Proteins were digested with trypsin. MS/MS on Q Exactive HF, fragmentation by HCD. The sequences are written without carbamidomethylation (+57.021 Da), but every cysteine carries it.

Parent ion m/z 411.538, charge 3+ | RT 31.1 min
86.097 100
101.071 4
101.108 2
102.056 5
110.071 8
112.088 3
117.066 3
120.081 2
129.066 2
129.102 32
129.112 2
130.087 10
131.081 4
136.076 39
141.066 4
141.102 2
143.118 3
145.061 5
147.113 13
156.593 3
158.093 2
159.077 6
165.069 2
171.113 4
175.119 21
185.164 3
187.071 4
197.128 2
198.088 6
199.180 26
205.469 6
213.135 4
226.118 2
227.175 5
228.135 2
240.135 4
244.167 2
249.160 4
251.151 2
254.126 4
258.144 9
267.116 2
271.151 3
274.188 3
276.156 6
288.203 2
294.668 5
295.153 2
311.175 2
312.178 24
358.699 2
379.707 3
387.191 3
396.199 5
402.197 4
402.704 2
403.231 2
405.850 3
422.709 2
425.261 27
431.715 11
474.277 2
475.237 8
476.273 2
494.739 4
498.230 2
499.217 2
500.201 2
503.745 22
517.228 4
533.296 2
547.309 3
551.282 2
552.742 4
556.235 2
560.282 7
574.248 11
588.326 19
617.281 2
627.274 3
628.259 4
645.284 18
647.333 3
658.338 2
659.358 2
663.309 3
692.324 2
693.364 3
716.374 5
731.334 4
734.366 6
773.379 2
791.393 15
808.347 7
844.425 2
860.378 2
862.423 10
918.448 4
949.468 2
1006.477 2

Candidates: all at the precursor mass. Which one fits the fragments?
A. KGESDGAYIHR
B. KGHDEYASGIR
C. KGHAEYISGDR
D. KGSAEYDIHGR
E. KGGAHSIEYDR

Final answer: A, KGESDGAYIHR.

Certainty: high, 98%
Ion assignments: y1 175.119 | y2 312.178 | y2++ 156.593 | y3 425.261 | y3++ 213.135 | y4 588.326 | y4++ 294.668 | y5 659.358 | y6 716.374 | y6++ 358.699 | y8 918.448 | b4 402.197 | b5 517.228 | b6 574.248 | b7 645.284 | b8 808.347 | y1-NH3 158.093 | y2-NH3 295.153 | b5-H2O 499.217 | b5-NH3 500.201 | b6-H2O 556.235 | b7-H2O 627.274 | b7-NH3 628.259 | a1 101.108 | internal GA-CO 101.071 | internal GA 129.066 | internal GE-CO 159.077 | internal GE 187.071 | internal IH 251.151 | immonium L/I 86.097 | immonium E 102.056 | immonium H 110.071 | immonium R-NH3 112.088 | immonium R 129.112 | immonium Y 136.076